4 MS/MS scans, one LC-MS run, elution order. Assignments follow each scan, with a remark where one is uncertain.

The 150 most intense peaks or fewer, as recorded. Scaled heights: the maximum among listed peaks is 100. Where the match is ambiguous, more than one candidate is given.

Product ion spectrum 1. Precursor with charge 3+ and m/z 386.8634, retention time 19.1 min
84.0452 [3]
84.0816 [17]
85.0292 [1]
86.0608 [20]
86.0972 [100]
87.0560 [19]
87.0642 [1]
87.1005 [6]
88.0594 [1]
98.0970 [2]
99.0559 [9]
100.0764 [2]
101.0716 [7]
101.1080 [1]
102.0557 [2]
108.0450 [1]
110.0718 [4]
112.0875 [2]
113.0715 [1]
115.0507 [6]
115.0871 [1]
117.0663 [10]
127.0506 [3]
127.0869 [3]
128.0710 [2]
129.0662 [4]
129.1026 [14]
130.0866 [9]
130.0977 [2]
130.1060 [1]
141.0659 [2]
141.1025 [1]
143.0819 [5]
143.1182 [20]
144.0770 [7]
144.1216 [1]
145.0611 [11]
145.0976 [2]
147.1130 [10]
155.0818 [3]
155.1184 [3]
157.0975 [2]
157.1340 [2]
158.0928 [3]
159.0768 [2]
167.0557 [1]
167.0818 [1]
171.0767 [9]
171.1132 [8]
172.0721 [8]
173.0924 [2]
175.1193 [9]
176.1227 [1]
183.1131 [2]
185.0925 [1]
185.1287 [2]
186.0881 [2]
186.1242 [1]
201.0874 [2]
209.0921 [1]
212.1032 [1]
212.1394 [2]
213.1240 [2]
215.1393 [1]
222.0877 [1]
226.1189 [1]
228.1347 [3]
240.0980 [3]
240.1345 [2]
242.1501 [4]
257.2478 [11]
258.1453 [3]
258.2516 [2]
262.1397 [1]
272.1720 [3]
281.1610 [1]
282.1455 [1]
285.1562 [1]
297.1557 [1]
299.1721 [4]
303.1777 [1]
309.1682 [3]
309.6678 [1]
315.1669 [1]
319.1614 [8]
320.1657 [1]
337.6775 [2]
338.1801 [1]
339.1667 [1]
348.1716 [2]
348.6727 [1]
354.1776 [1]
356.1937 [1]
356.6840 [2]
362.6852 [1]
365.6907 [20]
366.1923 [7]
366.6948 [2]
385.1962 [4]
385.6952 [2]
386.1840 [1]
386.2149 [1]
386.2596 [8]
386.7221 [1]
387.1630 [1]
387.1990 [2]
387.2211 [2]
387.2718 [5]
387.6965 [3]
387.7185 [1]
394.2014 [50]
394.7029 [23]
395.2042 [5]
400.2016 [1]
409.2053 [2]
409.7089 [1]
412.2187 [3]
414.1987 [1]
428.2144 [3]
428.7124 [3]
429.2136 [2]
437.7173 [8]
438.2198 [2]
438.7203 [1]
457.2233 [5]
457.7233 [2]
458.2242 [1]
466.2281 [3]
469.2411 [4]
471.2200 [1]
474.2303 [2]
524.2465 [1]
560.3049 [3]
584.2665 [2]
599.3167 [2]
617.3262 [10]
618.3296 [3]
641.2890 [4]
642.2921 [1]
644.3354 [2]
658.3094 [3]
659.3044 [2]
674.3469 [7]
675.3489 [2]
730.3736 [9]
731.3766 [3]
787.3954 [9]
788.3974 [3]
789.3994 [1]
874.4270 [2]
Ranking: no peptide assigned

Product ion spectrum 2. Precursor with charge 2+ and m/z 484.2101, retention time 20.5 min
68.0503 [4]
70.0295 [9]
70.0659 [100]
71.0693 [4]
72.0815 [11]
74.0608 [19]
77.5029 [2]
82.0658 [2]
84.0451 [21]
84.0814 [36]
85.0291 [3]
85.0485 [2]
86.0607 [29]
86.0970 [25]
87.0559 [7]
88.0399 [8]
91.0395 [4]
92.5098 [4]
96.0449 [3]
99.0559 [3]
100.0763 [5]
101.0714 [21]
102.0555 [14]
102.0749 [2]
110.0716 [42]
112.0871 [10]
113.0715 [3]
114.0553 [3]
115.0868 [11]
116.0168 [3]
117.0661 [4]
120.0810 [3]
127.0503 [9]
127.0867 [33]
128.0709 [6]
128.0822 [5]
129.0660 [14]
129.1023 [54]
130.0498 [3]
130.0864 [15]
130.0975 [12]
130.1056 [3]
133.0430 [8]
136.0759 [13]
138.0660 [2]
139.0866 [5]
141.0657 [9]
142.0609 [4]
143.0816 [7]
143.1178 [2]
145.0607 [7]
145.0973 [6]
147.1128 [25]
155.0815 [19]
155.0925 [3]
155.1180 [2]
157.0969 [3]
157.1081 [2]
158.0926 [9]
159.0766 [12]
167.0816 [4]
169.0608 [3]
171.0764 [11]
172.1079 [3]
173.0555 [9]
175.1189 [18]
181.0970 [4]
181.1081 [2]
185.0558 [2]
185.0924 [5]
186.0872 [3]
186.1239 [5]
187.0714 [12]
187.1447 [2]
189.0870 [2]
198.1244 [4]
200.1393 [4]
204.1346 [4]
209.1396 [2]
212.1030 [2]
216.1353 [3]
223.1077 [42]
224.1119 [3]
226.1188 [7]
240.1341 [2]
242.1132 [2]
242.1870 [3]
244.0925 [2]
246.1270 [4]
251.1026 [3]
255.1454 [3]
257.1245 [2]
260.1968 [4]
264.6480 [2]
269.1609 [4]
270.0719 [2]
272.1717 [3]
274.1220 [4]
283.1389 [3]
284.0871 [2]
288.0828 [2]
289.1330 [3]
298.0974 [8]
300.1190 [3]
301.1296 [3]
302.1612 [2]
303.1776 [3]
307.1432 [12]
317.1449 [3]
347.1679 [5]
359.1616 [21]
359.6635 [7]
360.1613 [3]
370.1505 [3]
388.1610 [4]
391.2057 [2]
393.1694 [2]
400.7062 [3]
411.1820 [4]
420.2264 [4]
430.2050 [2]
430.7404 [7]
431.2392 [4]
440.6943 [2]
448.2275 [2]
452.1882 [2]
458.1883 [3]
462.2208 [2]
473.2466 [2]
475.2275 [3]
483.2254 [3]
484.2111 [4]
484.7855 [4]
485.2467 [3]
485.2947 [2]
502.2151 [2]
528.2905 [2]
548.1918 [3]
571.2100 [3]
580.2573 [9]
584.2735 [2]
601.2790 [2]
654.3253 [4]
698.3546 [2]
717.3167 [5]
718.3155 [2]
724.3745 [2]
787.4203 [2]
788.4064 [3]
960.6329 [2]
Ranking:
* SYHC(cam)IC(cam)K	90%
Ions assigned: 84.0814: K-NH3 immonium, 86.0970: L/I immonium, 110.0716: H immonium, 129.1023: y1-H2O, 130.0864: y1-NH3, 133.0430: C(cam) immonium, 136.0759: Y immonium, 147.1128: y1, 223.1077: a2, 224.1119: a2 isotope, 251.1026: b2, 289.1330: y2-H2O, 307.1432: y2, 359.1616: y5²⁺, 359.6635: y5²⁺ isotope, 360.1613: y5²⁺ 2nd isotope, 370.1505: b3-H2O, 388.1610: b3, 411.1820: int HC(cam)I, 420.2264: y3, 440.6943: y6²⁺, 484.2111: parent²⁺, 548.1918: b4, 571.2100: int HC(cam)IC(cam), 580.2573: y4, 717.3167: y5, 718.3155: y5 isotope

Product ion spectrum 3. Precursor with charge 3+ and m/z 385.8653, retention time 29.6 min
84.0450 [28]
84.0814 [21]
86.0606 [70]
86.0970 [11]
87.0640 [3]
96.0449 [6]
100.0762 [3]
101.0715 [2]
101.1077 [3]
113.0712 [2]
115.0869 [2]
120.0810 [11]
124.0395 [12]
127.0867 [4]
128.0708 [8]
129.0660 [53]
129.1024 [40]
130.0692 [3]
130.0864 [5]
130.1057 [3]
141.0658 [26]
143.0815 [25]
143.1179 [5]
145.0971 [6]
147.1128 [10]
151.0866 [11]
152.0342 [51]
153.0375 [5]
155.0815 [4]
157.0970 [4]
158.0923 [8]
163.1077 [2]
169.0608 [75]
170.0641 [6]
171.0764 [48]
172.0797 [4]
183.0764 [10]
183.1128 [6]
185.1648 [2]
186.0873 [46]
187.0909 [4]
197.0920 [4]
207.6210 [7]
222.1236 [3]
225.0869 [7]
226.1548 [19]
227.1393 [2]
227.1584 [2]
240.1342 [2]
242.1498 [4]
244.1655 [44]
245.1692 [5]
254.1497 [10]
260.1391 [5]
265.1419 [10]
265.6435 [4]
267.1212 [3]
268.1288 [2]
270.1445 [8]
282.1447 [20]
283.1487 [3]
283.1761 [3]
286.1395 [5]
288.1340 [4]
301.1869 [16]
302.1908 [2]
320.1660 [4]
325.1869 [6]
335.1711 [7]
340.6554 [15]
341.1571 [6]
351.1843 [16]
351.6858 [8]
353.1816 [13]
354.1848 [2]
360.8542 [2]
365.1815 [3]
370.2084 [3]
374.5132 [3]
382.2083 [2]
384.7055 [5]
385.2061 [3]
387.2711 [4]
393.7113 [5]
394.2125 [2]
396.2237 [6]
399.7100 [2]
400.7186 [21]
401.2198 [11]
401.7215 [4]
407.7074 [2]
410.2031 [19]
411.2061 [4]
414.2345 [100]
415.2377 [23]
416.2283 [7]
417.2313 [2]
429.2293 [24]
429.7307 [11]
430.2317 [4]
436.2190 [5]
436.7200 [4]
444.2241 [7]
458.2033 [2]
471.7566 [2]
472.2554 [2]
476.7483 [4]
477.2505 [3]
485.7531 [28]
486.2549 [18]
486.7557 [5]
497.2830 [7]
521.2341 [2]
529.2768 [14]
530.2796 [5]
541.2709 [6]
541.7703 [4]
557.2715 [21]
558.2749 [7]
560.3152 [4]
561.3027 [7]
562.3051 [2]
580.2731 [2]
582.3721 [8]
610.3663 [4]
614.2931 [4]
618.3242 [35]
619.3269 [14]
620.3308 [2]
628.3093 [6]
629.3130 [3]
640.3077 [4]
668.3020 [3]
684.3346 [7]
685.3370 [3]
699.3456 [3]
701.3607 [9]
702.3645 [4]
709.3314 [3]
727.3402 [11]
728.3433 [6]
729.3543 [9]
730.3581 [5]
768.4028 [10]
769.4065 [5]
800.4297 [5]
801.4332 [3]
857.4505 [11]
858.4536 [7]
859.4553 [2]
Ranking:
* GQP(ox)GVPGVP(ox)GMK	25%
* GQP(ox)GVP(ox)GVPGMK	20%
These differ only in where the modification sits.
Ions assigned for the first candidate: 84.0450: Q-NH3 immonium, 84.0814: K-NH3 immonium, 101.0715: Q immonium, 101.1077: K immonium, 129.1024: y1-H2O, 130.0864: y1-NH3, 130.1057: y1-H2O isotope, 147.1128: y1, 158.0923: a2, 169.0608: b2-NH3, 170.0641: b2-NH3 isotope, 186.0873: b2, 187.0909: b2 isotope, 254.1497: int GVP, 260.1391: y2-H2O, 270.1445: int P(ox)GV, 335.1711: y3, 351.1843: y7²⁺, 351.6858: y7²⁺ isotope, 400.7186: y8²⁺, 401.2198: y8²⁺ isotope, 401.7215: y8²⁺ 2nd isotope, 429.2293: y9²⁺, 429.7307: y9²⁺ isotope, 430.2317: y9²⁺ 2nd isotope, 485.7531: y10²⁺, 486.2549: y10²⁺ isotope, 486.7557: y10²⁺ 2nd isotope, 541.2709: y11-NH3²⁺, 541.7703: y11-NH3²⁺ isotope, 684.3346: y7-NH3, 685.3370: y7-NH3 isotope, 701.3607: y7, 702.3645: y7 isotope, 800.4297: y8, 801.4332: y8 isotope, 857.4505: y9, 858.4536: y9 isotope, 859.4553: y9 2nd isotope

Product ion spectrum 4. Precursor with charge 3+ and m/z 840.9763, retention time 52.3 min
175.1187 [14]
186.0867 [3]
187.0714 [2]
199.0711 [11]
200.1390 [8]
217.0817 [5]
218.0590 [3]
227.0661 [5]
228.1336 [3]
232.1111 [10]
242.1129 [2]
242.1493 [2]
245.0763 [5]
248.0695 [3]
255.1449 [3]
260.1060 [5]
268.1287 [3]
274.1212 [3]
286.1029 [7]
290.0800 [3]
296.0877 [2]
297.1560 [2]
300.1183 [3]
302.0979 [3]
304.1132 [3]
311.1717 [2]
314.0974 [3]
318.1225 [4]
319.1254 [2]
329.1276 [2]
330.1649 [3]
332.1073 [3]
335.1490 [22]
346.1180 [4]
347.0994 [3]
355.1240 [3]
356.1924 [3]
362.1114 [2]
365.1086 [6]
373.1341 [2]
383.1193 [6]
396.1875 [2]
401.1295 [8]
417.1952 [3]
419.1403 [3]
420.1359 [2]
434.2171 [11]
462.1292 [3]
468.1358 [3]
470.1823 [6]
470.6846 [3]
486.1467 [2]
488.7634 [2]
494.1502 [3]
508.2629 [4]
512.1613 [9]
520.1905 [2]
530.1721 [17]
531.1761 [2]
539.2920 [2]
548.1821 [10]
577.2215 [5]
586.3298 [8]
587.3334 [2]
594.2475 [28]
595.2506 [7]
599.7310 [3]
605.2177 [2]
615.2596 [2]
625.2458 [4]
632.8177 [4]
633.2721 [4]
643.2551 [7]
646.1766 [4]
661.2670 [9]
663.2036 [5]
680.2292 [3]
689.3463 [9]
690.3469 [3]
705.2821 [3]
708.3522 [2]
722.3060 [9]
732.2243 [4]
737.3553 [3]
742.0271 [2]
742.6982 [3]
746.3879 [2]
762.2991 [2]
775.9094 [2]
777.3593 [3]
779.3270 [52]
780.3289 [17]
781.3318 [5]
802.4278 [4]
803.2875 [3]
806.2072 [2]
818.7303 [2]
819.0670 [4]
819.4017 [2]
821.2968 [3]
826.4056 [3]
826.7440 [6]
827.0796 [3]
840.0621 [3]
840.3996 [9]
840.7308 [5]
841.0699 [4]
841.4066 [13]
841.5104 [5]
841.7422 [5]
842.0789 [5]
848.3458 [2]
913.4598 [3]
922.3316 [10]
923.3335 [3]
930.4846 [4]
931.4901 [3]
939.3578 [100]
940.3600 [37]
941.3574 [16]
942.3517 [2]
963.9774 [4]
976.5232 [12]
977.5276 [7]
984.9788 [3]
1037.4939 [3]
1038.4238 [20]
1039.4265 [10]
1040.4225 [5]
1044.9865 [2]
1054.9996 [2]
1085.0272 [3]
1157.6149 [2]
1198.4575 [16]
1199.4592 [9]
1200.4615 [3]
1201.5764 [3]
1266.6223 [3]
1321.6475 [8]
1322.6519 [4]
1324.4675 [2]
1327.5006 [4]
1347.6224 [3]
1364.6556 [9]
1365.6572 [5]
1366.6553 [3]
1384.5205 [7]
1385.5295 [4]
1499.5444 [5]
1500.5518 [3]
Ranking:
* EN(deam)SSEIC(cam)SNN(deam)GEC(cam)VC(cam)GQC(cam)VC(cam)R	95%
Ions assigned: 175.1187: y1, 186.0867: int GQ, 187.0714: int GE, 217.0817: a2, 218.0590: int C(cam)G, 227.0661: b2-H2O, 232.1111: int C(cam)V-CO, 245.0763: b2, 248.0695: int C(cam)S, 260.1060: int C(cam)V, 274.1212: int IC(cam), 290.0800: int EC(cam), 302.0979: int N(deam)GE, 304.1132: a3, 314.0974: b3-H2O, 318.1225: y2-NH3, 330.1649: int SEI, 332.1073: b3, 335.1490: y2, 346.1180: int C(cam)GQ, 347.0994: int GEC(cam), 362.1114: int C(cam)SN, 401.1295: b4-H2O, 417.1952: y3-NH3, 419.1403: b4, 420.1359: int C(cam)VC(cam), 434.2171: y3, 462.1292: int N(deam)GEC(cam), 470.1823: y7²⁺, 470.6846: y7²⁺ isotope, 520.1905: a5, 530.1721: b5-H2O, 531.1761: b5-H2O isotope, 548.1821: b5, 577.2215: y4-NH3, 594.2475: y4, 595.2506: y4 isotope, 599.7310: y9²⁺, 633.2721: a6, 643.2551: b6-H2O, 661.2670: b6, 705.2821: y5-NH3, 722.3060: y5, 762.2991: y6-NH3, 779.3270: y6, 780.3289: y6 isotope, 781.3318: y6 2nd isotope, 803.2875: b7-H2O, 821.2968: b7, 922.3316: y7-NH3, 923.3335: y7-NH3 isotope, 939.3578: y7, 940.3600: y7 isotope, 941.3574: y7 2nd isotope, 1038.4238: y8, 1039.4265: y8 isotope, 1040.4225: y8 2nd isotope, 1198.4575: y9, 1199.4592: y9 isotope, 1200.4615: y9 2nd isotope, 1327.5006: y10, 1384.5205: y11, 1385.5295: y11 isotope, 1499.5444: y12, 1500.5518: y12 isotope

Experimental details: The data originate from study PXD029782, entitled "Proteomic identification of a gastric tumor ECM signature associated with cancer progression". In terms of species, the sample is from Homo sapiens. The study characterizes the extracellular matrix proteome of human gastric mucosa to find ECM remodeling linked to gastric cancer. Tissue from nine gastric adenocarcinoma patients (tumor, normal mucosa about 1 cm away and normal mucosa about 5 cm away) was decellularized and analysed by label-free quantitative proteomics. Sample details: material: normal distant gastric mucosa ECM (decellularized); clinical group: gastric adenocarcinoma patient. For digestion, trypsin was used. The spectra come from Q Exactive, and fragmentation was by HCD.